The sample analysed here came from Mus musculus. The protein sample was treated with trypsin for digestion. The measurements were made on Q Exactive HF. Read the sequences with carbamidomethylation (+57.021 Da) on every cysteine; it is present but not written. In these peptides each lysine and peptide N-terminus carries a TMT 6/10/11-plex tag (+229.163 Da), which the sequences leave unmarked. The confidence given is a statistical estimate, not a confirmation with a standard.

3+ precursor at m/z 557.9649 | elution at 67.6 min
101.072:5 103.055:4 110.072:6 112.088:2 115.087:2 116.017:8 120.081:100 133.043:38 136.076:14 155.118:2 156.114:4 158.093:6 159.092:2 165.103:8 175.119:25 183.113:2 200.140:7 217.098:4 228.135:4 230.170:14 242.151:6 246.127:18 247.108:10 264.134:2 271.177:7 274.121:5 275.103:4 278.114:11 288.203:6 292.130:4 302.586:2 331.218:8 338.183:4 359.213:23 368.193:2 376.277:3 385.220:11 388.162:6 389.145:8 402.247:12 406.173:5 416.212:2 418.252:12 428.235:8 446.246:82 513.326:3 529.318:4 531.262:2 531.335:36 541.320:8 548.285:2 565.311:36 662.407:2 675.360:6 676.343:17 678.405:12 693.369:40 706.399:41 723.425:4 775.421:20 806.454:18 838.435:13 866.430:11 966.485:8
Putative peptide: ESIFCIQYNIR
P(correct): 99%
PTMs: only the fixed ones; Intensity explained: 84%; Bond coverage: 9 of 10; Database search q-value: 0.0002; Precursor neutral mass: 1670.873 Da; Order not shown by the fragments: I3-F4
Ion assignments: y1 = 175.12 | y2 = 288.20 | y3 = 402.25 | y4 = 565.31 | y5 = 693.37 | y6 = 806.45 | y7 = 966.49 | b1 = 359.21 | b2 = 446.25 | b4 = 706.40 | b5 = 866.43 | y1-NH3 = 158.09 | y2-NH3 = 271.18 | y3-NH3 = 385.22 | y4-NH3 = 548.29 | y5-NH3 = 676.34 | b2-H2O = 428.24 | b3-H2O = 541.32 | a1 = 331.22 | a2 = 418.25 | a3 = 531.34 | a4 = 678.41 | a5 = 838.44 | int. NI-CO = 200.14 | int. NI = 228.14 | int. IQ = 242.15 | int. CI-CO = 246.13 | int. QY-CO = 264.13 | int. CI = 274.12 | int. YN = 278.11 | int. QY = 292.13 | int. QYN = 406.17 | imm(Q) = 101.07 | imm(R-NH3) = 112.09 | imm(F) = 120.08 | imm(C(cam)) = 133.04 | imm(Y) = 136.08 | whole tag = 230.17